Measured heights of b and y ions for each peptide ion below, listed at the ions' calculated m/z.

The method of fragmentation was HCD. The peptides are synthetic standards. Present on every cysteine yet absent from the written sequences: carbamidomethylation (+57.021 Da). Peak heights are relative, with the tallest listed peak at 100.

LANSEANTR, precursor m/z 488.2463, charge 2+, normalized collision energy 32
791.364 -- 100 y7
461.247 -- 54 y4
677.321 -- 51 y6
862.401 -- 42 y8
185.128 -- 37 b2
590.289 -- 35 y5
175.119 -- 12 y1

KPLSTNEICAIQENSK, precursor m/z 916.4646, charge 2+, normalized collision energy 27
852.417 -- 100 y15++
605.289 -- 88 y5
949.441 -- 74 y8
1227.640 -- 70 b11
477.230 -- 56 y4
348.188 -- 55 y3
883.488 -- 55 b8
1493.690 -- 45 y13
1062.525 -- 44 y9
226.155 -- 41 b2
339.239 -- 41 b3
1355.699 -- 40 b12
770.404 -- 35 b7
1114.556 -- 33 b10
1606.774 -- 32 y14
789.410 -- 28 y7
1484.741 -- 28 b13
843.412 -- 27 b15++
1406.658 -- 25 y12
234.145 -- 24 y2
426.271 -- 20 b4
1703.827 -- 19 y15
1043.519 -- 18 b9
718.373 -- 18 y6
1305.610 -- 17 y11
147.113 -- 17 y1
1191.567 -- 13 y10

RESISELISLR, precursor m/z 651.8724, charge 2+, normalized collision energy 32
175.119 -- 100 y1
702.342 -- 39 b6
815.426 -- 35 b7
1128.626 -- 35 b10
928.510 -- 34 b8
1146.636 -- 31 y10
1015.542 -- 27 b9
601.403 -- 25 y5
1017.594 -- 23 y9
817.478 -- 14 y7
508.275 -- 7 b9++
288.203 -- 6 y2
373.183 -- 5 b3
286.151 -- 5 b2
488.319 -- 5 y4

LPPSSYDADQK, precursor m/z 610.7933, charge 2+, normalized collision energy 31
554.251 -- 100 y10++
1010.443 -- 85 y9
211.144 -- 18 b2
505.725 -- 15 y9++
275.171 -- 11 y2
913.390 -- 8 y8
461.235 -- 8 y4
826.358 -- 6 y7
1107.495 -- 4 y10
739.326 -- 3 y6
576.262 -- 3 y5
147.113 -- 3 y1
390.198 -- 2 y3
946.415 -- 1 b9
308.197 -- 1 b3
760.351 -- 1 b7
482.261 -- 1 b5
645.324 -- 1 b6

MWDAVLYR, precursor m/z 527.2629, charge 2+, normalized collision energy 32
736.399 -- 100 y6
621.372 -- 37 y5
922.478 -- 35 y7
550.335 -- 14 y4
451.266 -- 11 y3
318.127 -- 11 b2
433.154 -- 8 b3
175.119 -- 8 y1
338.182 -- 5 y2
504.191 -- 2 b4
461.743 -- 1 y7++

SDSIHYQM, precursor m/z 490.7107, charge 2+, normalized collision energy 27
203.066 -- 100 b2
778.355 -- 71 y6
150.058 -- 67 y1
831.363 -- 33 b7
578.239 -- 30 y4
540.241 -- 23 b5
703.305 -- 23 b6
893.382 -- 14 y7
290.098 -- 14 b3
691.323 -- 10 y5
416.185 -- 8 b7++
441.180 -- 7 y3
278.117 -- 5 y2
389.681 -- 2 y6++
403.182 -- 1 b4
447.195 -- 1 y7++
270.624 -- 1 b5++

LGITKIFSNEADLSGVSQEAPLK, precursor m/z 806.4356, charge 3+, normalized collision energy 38
357.250 -- 100 y3
772.420 -- 39 y7
1015.542 -- 38 y10
428.287 -- 36 y4
928.510 -- 29 y9
147.113 -- 28 y1
626.424 -- 22 b6
557.329 -- 16 y5
1289.674 -- 13 b12
260.197 -- 13 y2
171.113 -- 12 b2
513.340 -- 12 b5
871.488 -- 11 y8
385.245 -- 9 b4
284.197 -- 7 b3
685.388 -- 7 y6
552.308 -- 6 b10++
974.567 -- 5 b9
645.340 -- 5 b12++
1103.609 -- 4 b10
860.524 -- 4 b8
1128.626 -- 4 y11

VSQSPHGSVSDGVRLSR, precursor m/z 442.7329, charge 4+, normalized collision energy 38
344.217 -- 100 y6++
566.807 -- 90 y11++
423.893 -- 45 y12+++
635.337 -- 39 y12++
175.119 -- 34 y1
683.863 -- 23 y13++
538.296 -- 16 y10++
687.426 -- 12 y6
187.108 -- 11 b2
727.379 -- 9 y14++
494.780 -- 9 y9++
375.235 -- 8 y3
456.244 -- 7 y13+++
531.336 -- 7 y4
445.246 -- 6 y8++
262.151 -- 4 y2
1132.607 -- 2 y11
401.730 -- 2 y7++

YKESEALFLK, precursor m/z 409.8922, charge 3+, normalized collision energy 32
407.265 -- 100 y3
147.113 -- 92 y1
260.197 -- 83 y2
520.349 -- 51 y4
591.386 -- 32 y5
292.166 -- 17 b2
708.320 -- 17 b6
421.208 -- 14 b3
637.283 -- 12 b5
508.240 -- 8 b4
260.678 -- 6 y4++
204.136 -- 4 y3++
532.803 -- 4 y9++
807.461 -- 3 y7
821.404 -- 3 b7
319.145 -- 3 b5++
936.504 -- 3 y8
354.664 -- 2 b6++
720.429 -- 2 y6
211.108 -- 1 b3++

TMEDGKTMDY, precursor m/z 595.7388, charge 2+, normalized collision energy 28
958.382 -- 100 y8
233.095 -- 52 b2
829.340 -- 36 y7
714.313 -- 21 y6
182.081 -- 18 y1
297.108 -- 16 y2
1009.396 -- 12 b9
662.281 -- 11 b6
545.215 -- 9 y9++
362.138 -- 9 b3
894.370 -- 6 b8
1089.423 -- 5 y9
763.329 -- 3 b7
477.165 -- 3 b4
657.291 -- 3 y5
505.202 -- 3 b9++
529.196 -- 3 y4
479.695 -- 1 y8++
428.149 -- 1 y3

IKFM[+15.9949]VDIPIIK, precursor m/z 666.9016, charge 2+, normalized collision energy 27
1091.617 -- 100 y9
610.360 -- 71 y10++
242.186 -- 62 b2
470.334 -- 59 y4
583.418 -- 39 y5
1073.606 -- 38 b9
260.197 -- 33 y2
147.113 -- 32 y1
863.470 -- 31 b7
546.312 -- 29 y9++
797.513 -- 25 y7
750.385 -- 23 b6
944.549 -- 23 y8
698.445 -- 23 y6
389.255 -- 16 b3
480.765 -- 15 b8++
1186.690 -- 14 b10
537.307 -- 5 b9++
536.290 -- 5 b4
960.522 -- 3 b8
432.238 -- 3 b7++
373.281 -- 2 y3
472.778 -- 2 y8++
593.849 -- 1 b10++

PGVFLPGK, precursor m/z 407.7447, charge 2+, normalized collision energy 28
301.187 -- 100 y3
717.429 -- 63 y7
155.081 -- 46 b2
561.340 -- 27 y5
254.150 -- 24 b3
147.113 -- 20 y1
401.218 -- 19 b4
514.302 -- 16 b5
660.408 -- 16 y6
414.271 -- 14 y4
204.134 -- 8 y2